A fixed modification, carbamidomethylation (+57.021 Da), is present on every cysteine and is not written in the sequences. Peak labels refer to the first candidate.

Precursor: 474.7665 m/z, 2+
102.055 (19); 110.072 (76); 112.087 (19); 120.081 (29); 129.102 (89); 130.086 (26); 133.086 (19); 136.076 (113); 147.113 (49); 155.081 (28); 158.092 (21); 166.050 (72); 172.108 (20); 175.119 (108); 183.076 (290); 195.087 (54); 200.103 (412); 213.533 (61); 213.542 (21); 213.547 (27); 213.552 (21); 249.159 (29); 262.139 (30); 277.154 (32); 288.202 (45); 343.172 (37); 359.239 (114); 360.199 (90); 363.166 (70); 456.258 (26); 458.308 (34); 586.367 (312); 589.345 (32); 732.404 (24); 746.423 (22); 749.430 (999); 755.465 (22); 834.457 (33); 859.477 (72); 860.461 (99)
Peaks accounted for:
175.119 y1 +R
360.199 y3 +NA
586.367 y5 +LI
749.430 y6 +Y
200.103 b2 +AQ
363.166 b3 +Y
158.092 y1-NH3
343.172 y3-NH3
456.258 y4-NH3
732.404 y6-NH3
860.461 y7-NH3
183.076 b2-NH3
172.108 a2
249.159 int. YL-CO
277.154 int. YL
112.087 imm. R-NH3
136.076 imm. Y
Proposed sequence: AQYLINAR [98%]
Elemental formula: C42H69N13O12 | Calculated mass: 947.5189 Da | Matched intensity: 73% | Cleavages seen: 4 of 7 | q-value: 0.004 | Precursor neutral mass: 947.518 Da | Specificity: one end was not made by the enzyme

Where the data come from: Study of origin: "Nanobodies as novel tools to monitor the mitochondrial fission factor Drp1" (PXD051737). Species of origin: Homo sapiens. Experimental condition: strain: U2OS; material: cell lysate pull-down (bound fraction); extract: nanotrap immunoprecipitation. The enzyme used for digestion was trypsin. Instrument of acquisition: Q Exactive HF. Where isotope peaks gave a fragment's charge, it was converted to its singly charged m/z.